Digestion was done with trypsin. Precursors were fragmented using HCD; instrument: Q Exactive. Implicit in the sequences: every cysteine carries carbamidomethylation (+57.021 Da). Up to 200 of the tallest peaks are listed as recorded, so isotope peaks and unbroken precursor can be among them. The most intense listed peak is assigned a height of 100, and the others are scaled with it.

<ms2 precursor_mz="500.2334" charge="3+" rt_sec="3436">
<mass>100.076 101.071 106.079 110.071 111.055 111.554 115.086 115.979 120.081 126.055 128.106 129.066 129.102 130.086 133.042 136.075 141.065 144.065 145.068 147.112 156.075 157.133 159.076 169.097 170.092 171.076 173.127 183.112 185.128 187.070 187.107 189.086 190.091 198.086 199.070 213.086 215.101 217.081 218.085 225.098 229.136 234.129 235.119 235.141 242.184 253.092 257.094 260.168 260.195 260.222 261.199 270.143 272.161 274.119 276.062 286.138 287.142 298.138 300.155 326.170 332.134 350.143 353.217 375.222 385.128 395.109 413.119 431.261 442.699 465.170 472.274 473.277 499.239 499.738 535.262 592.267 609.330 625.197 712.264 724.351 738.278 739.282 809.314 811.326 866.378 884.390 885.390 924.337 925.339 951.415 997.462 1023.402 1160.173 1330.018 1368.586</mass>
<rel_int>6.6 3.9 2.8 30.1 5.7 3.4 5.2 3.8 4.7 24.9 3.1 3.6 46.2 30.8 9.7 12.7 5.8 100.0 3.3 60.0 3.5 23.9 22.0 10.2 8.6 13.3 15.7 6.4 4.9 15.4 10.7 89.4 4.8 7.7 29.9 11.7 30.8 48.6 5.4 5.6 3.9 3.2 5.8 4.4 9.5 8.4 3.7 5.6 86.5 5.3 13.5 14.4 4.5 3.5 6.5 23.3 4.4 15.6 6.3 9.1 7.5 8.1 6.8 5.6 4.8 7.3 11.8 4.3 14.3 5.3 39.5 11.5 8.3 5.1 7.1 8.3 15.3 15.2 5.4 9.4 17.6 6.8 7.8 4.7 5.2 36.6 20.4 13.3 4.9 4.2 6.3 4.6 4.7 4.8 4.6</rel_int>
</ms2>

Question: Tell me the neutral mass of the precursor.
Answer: 1497.678 Da, i.e. (m/z − 1.00728) × 3.

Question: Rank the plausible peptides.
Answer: DTVDAICDHPDIK
Confidence: 99%
Also possible: none in contention

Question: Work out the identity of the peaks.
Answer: 147.112 (y(1)) | 260.195 (y(2)) | 375.222 (y(3)) | 472.274 (y(4)) | 609.330 (y(5)) | 724.351 (y(6)) | 884.390 (y(7)) | 442.699 (y(7) 2+) | 997.462 (y(8)) | 592.267 (y(10) 2+) | 217.081 (b(2)) | 129.102 (y(1)-H2O) | 130.086 (y(1)-NH3) | 242.184 (y(2)-H2O) | 866.378 (y(7)-H2O) | 199.070 (b(2)-H2O) | 298.138 (b(3)-H2O) | 189.086 (a(2)) | 157.133 (int AI-CO) | 159.076 (int DA-CO) | 185.128 (int AI) | 187.070 (int DA) | 187.107 (int VD-CO) | 213.086 (int PD) | 215.101 (int VD) | 225.098 (int DH-CO) | 235.119 (int HP) | 253.092 (int DH) | 274.119 (int IC) | 276.062 (int CD) | 286.138 (int VDA) | 300.155 (int DAI) | 326.170 (int PDI) | 350.143 (int DHP) | 413.119 (int CDH) | 465.170 (int DHPD) | 110.071 (immonium H) | 133.042 (immonium C(cam)) | 190.091 (a(2) isotope) | 218.085 (b(2) isotope) | 261.199 (y(2) isotope) | 287.142 (int VDA isotope) | 473.277 (y(4) isotope) | 885.390 (y(7) isotope)

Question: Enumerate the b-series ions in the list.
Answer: b2.

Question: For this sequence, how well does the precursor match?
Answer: Error +0.9 ppm vs. calculated m/z 500.2329.

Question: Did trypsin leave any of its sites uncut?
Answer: It has none.